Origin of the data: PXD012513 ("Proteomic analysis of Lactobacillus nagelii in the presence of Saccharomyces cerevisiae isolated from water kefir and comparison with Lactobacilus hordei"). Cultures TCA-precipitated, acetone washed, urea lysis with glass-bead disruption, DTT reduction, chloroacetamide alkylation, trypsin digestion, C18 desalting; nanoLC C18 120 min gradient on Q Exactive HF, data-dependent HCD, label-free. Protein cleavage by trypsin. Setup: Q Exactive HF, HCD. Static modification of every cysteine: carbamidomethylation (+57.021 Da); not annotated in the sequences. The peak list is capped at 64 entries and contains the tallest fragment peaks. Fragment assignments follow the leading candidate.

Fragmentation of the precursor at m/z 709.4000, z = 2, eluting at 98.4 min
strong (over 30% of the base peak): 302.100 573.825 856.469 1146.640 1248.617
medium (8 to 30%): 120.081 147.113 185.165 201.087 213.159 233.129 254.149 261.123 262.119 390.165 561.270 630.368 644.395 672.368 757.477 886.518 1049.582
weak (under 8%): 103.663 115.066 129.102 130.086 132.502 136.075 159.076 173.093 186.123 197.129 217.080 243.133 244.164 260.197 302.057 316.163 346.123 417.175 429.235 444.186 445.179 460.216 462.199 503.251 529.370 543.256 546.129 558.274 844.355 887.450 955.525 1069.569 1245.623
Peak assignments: 147.113 [y1+ +K], 260.197 [y2+ +L], 529.370 [y5+ +GIV], 644.395 [y6+ +D], 757.477 [y7+ +I], 886.518 [y8+ +E], 1049.582 [y9+ +Y], 1146.640 [y10+ +P], 573.825 [y10++], 630.368 [y11++ +L], 159.076 [b2+ +AS], 129.102 [y1-H2O+], 130.086 [y1-NH3+], 254.149 [b3-H2O+], 244.164 [a3+], 390.165 [int(PYE)], 503.251 [int(LPYE)], 136.075 [Imm-Y]
Proposed peptides:
- ASLPYEIDGIVLK - 99%
Molecular formula: C66H108N14O20
Mass error: -0.7 ppm
Protein: DNA ligase (ligA, A0A3S6QMN4)
Protein positions: 277-289
Residues the ladder does not order: A1-S2, G9-V11